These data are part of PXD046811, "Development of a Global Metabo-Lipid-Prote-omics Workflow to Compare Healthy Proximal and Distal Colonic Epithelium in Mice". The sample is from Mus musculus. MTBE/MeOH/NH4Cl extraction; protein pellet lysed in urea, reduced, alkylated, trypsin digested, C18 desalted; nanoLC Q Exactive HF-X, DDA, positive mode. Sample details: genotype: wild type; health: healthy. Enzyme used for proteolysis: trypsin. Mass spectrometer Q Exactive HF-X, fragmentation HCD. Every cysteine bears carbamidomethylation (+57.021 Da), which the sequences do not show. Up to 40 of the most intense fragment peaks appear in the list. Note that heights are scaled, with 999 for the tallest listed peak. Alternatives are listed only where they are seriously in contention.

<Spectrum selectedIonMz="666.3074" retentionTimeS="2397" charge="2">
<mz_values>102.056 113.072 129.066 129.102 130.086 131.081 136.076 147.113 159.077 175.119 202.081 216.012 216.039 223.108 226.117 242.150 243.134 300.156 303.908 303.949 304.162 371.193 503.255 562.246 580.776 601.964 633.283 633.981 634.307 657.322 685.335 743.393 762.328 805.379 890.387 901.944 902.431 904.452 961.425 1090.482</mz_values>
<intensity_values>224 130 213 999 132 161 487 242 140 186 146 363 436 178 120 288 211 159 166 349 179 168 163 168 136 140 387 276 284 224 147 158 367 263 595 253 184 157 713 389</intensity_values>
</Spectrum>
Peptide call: AGLEAQEAEEER - very high
PTMs: none
Elemental formula: C53H86N16O24
Bond coverage: 9 of 11
Protein: Nesprin-2 (Syne2, Q6ZWQ0)
Neutral mass: 1330.600 Da
Order not shown by the fragments: A1-G2
Marked peaks: 102.06: immonium E; 129.07: b2; 175.12: y1; 242.15: b3; 300.16: internal GLE; 304.16: y2; 371.19: b4; 562.25: y4; 633.28: y5; 762.33: y6; 890.39: y7; 961.43: y8